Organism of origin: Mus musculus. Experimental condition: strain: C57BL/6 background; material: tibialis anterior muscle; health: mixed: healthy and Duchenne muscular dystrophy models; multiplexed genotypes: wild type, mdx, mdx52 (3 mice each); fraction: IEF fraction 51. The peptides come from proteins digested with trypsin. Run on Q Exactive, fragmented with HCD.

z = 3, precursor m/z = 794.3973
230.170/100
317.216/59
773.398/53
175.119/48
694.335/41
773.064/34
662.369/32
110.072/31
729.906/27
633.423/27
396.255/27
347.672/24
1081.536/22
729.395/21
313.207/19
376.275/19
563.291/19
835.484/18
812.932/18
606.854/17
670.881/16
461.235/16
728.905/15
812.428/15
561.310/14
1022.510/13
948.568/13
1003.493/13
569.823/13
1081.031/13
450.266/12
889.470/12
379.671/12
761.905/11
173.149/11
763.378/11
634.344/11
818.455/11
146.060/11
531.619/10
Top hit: [TMT6plex]-M[Oxidation]HEDINEEW[Trp->Kynurenin]ISDK[TMT6plex]TR
ID confidence: high
Modified residues: a TMT 6/10/11-plex tag on the N-terminus, oxidation on M1, oxidation to kynurenine on W9 and a TMT 6/10/11-plex tag on K13 | Mass error: -1.4 ppm | Source protein: NADH-ubiquinone oxidoreductase 75 kDa subunit, mitochondrial (Ndufs1, Q91VD9) | Position in protein: 277-291 | Order taken from the database: M1-D4, I5-E7, S11-D12, K13-T14
Fragment matches: {"230.170": "whole tag", "317.216": "y3++", "773.398": "precursor-CH4SO+++ isotope", "175.119": "y1+", "694.335": "b4-CH4SO+", "773.064": "precursor-CH4SO+++", "110.072": "immonium H", "633.423": "y3+", "835.484": "y5+", "812.932": "y11++ isotope", "812.428": "y11++", "561.310": "y7-NH3++", "948.568": "y6+", "569.823": "y7++", "450.266": "b2-CH4SO+", "379.671": "b4++", "634.344": "y8++", "818.455": "y5-NH3+"}